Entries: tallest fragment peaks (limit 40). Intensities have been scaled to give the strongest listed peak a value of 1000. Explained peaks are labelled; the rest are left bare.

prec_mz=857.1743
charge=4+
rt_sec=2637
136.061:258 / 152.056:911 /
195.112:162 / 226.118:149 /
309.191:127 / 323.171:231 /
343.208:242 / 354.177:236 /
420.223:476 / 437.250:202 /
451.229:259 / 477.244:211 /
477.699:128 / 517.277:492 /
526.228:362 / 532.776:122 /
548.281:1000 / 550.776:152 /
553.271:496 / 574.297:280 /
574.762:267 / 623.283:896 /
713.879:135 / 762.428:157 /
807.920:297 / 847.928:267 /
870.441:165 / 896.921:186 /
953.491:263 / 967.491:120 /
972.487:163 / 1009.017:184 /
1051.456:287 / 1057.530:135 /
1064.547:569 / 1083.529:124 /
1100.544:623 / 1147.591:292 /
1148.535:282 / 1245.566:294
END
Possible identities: unidentified

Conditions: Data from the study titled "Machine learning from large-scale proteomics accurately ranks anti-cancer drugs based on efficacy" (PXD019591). The sample was taken from Homo sapiens. Sample conditions: material: cancer cell line. Protease for the digest: trypsin. Measured on Q Exactive Plus.